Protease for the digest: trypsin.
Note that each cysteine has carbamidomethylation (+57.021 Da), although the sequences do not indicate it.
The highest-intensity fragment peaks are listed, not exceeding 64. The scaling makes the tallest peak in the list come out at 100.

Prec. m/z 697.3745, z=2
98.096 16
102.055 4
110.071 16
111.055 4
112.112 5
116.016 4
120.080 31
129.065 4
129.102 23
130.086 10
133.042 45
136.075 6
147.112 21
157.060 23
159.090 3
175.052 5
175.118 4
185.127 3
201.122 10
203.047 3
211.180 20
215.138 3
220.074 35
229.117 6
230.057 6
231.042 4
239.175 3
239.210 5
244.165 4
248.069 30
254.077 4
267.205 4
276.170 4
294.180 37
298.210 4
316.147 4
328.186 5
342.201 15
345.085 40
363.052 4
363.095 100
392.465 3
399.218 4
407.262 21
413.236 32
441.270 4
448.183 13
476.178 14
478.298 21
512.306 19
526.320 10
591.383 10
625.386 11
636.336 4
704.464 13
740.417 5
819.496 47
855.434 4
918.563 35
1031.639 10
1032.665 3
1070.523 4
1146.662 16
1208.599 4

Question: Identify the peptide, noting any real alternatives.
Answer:
1. CSDLVDLLAIFK [99%]

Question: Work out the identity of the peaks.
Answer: y1 at 147.11; y2 at 294.18; y3 at 407.26; y4 at 478.30; y5 at 591.38; y6 at 704.46; y7 at 819.50; y8 at 918.56; y9 at 1031.64; y10 at 1146.66; b2 at 248.07; b3 at 363.10; b4 at 476.18; y1-H2O at 129.10; y1-NH3 at 130.09; y2-H2O at 276.17; b2-H2O at 230.06; b3-H2O at 345.09; a1 at 133.04; a2 at 220.07; a4 at 448.18; int. LA at 185.13; int. DL-CO at 201.12; int. DL at 229.12; int. LLA at 298.21; int. SDL at 316.15; int. DLV at 328.19; int. DLL at 342.20; int. DLLA at 413.24; int. LVDL at 441.27; imm F at 120.08